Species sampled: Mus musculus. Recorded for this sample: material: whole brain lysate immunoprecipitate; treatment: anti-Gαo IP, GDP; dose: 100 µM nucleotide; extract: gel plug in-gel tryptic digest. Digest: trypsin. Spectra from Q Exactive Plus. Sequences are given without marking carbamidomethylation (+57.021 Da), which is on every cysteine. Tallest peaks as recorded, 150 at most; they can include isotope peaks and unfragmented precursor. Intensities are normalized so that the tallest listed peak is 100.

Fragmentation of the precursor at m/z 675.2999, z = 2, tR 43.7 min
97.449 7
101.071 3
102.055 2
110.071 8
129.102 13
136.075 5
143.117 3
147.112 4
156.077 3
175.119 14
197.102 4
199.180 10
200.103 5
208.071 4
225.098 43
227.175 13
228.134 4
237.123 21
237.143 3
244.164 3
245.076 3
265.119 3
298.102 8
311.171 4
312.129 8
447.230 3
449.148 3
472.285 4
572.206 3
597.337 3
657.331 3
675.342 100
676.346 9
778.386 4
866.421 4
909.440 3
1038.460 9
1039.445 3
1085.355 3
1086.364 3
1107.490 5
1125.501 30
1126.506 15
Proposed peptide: SHSMETMVGSQR - probable
Modified residues: none
Precursor mass error: -0.8 ppm
Backbone bonds with an ion: 5 of 11
Protein: Rap1 GTPase-activating protein 2 (Rap1gap2, Q5SVL6)
Protein positions: 486-497
Species: Mus musculus
Precursor neutral mass: 1348.585 Da
Peak assignments:
y1 175.119
y4 447.230
y7 778.386
y9 1038.460
y10 1125.501
b2 225.098
b3 312.129
b5 572.206
y10-H2O 1107.490
a2 197.102
imm(Q) 101.071
imm(E) 102.055
imm(H) 110.071
y10 iso1 1126.506